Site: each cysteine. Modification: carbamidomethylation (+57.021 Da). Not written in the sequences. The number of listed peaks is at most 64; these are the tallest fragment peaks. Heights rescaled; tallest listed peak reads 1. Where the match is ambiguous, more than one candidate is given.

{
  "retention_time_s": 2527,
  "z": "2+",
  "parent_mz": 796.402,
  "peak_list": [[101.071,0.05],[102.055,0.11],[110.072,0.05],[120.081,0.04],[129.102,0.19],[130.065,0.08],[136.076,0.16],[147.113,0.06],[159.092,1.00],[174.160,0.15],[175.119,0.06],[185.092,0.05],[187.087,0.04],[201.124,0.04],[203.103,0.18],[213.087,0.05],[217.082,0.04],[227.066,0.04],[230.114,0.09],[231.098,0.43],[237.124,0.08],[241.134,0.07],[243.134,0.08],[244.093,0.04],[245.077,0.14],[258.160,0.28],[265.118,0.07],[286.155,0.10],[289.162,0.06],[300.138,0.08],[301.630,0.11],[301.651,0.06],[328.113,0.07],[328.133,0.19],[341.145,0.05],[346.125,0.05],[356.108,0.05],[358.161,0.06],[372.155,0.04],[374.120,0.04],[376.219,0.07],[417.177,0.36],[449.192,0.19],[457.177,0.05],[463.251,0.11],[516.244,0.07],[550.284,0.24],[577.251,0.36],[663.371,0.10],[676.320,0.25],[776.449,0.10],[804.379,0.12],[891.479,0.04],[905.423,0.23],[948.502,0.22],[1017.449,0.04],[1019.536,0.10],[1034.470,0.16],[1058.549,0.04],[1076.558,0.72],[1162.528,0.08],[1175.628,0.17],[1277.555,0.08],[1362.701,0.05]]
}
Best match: TEWVGAGDLLSSTQK - 0.99
Mods: none | Chemical formula: C69H110N18O25 | Theoretical neutral mass: 1590.7890 Da | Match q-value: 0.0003 | Order not fixed by the main ion series: T1-E2, T13-Q14
Peak labels:
159.092: imm(W)
1076.558: y11
231.098: b2
417.177: b3
258.160: internal-WV-CO
550.284: y5
948.502: y9
129.102: y1-H2O
203.103: a2
1175.628: y12
102.055: imm(E)
463.251: y4
1019.536: y10
663.371: y6
286.155: internal-WV
776.449: y7
230.114: internal-TQ
516.244: b4
376.219: y3
147.113: y1
213.087: b2-H2O
101.071: imm(Q)
201.124: internal-LS
1058.549: y11-H2O
244.093: internal-AGD
891.479: y8

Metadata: Sample organism: Xenopus laevis. Sample details: material: calvaria bone (frontoparietal); time: stage NF60 (metamorphic tadpole). Digestion: trypsin. These are HCD spectra acquired on Q Exactive HF-X.